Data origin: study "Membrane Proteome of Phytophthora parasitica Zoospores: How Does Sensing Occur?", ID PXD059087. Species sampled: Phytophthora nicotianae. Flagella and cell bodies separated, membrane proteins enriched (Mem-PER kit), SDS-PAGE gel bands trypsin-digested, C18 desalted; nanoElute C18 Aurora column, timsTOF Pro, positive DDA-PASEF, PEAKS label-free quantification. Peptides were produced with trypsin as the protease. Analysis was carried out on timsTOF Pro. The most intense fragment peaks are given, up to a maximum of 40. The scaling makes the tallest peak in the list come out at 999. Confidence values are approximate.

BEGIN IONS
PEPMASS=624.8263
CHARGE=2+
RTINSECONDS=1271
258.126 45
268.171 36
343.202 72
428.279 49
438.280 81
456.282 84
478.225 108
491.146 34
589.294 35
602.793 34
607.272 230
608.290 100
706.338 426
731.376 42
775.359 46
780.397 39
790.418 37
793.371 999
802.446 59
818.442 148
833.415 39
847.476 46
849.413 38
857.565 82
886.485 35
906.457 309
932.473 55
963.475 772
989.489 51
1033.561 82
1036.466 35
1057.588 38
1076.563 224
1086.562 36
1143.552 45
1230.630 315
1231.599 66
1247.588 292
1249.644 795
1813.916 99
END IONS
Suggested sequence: ATLGLSVEDSTR
P(correct): 99%
Runners-up: none
Modified residues: none
Chemical formula: C51H89N15O21
Precursor error: +1.8 ppm
Explained intensity: 53%
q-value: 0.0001
Precursor neutral mass: 1247.638 Da
Order not shown by the fragments: A1-T2, D9-R12
Fragment assignments:
793.371  y7
963.475  y9
706.338  y6
906.457  y8
607.272  y5
1076.563  y10
478.225  y4
456.282  b5
343.202  b4
775.359  y7-H2O